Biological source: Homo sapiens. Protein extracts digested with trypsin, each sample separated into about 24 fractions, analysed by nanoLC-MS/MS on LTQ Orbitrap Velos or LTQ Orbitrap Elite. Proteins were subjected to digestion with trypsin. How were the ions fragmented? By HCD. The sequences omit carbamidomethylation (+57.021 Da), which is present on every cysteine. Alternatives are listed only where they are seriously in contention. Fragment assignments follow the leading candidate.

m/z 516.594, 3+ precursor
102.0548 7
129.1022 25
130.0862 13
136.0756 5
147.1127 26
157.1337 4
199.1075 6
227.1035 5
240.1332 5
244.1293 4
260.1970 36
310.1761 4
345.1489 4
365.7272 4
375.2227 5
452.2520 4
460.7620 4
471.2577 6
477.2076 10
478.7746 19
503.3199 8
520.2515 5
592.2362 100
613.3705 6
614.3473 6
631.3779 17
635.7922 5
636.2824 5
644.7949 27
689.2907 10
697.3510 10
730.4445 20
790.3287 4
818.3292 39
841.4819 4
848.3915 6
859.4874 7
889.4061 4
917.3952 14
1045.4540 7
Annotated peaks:
- y1 +K, 147.1127
- y2 +I, 260.1970
- y3 +D, 375.2227
- y4 +K, 503.3199
- y5 +Q, 631.3779
- y6 +V, 730.4445
- y6^2+, 365.7272
- y7 +E, 859.4874
- y8^2+ +P, 478.7746
- b3 +(ac)-RYD, 477.2076
- b4 +D, 592.2362
- b5 +P, 689.2907
- b5^2+, 345.1489
- b6 +E, 818.3292
- b7 +V, 917.3952
- b8 +Q, 1045.4540
- b10^2+ +KD, 644.7949
- y1-H2O, 129.1022
- y1-NH3, 130.0862
- y5-H2O, 613.3705
- y5-NH3, 614.3473
- y7-H2O, 841.4819
- b10-H2O^2+, 635.7922
- b10-NH3^2+, 636.2824
- a7, 889.4061
- internal-PE-CO, 199.1075
- internal-PE, 227.1035
- internal-KD, 244.1293
- internal-VQKD, 471.2577
- internal-PEVQKD, 697.3510
- immonium E, 102.0548
- immonium Y, 136.0756
Best hit: (ac)-RYDDPEVQKDIK
Assignment confidence: confident, 99%
Alternative assignments: none
Chemical formula: C67H106N18O24
Theoretical neutral mass: 1546.7627 Da
Order not shown by the fragments: R1-D3